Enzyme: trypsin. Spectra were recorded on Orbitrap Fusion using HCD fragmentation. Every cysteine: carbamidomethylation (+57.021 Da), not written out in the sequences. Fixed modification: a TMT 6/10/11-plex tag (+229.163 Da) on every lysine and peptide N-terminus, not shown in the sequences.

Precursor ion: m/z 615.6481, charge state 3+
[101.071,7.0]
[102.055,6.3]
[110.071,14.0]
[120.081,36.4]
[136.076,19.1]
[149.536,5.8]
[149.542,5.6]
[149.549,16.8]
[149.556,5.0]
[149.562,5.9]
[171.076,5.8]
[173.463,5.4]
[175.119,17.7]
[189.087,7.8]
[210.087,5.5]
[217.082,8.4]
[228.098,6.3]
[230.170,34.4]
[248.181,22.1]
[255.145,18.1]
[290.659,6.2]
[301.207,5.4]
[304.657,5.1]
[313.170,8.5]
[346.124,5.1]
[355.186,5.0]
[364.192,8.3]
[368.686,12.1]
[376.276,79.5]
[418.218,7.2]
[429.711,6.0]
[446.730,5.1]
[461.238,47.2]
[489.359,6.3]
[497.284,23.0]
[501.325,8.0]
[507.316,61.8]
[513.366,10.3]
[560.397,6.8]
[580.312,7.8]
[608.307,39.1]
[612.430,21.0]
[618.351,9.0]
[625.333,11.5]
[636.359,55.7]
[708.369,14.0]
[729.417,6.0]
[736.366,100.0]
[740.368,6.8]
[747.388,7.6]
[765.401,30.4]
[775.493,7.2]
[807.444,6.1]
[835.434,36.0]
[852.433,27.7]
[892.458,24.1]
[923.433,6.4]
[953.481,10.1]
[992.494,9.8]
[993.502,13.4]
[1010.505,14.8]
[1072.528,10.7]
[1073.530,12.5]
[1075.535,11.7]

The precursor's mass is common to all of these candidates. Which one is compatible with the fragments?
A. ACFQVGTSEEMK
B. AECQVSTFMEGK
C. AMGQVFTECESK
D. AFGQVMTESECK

A, namely ACFQVGTSEEMK. Matched b and y ions: 14 for A, 2 for B, 2 for C and 2 for D.

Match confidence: high, 99%
Peak annotations: Q immonium 101.071 | E immonium 102.055 | F immonium 120.081 | internal TS-H2O 171.076 | internal TS 189.087 | internal SE 217.082 | tag ion 230.170 | b1 301.207 | internal SEE 346.124 | y1 376.276 | b2 461.238 | y2 507.316 | a3 580.312 | b3 608.307 | y3-H2O 618.351 | y3 636.359 | a4 708.369 | b4 736.366 | y4-H2O 747.388 | y4 765.401 | a5 807.444 | b5 835.434 | y5 852.433 | b6 892.458 | y6 953.481 | y7-H2O 992.494 | b7 993.502 | y7 1010.505
Another precursor seems to contribute: VALVYGQM[Oxidation]NEPPGAR, charge 3, m/z 616.33; its peaks: y1 175.119 | y5 497.284 | b4 612.430 | y7 740.368 | b5 775.493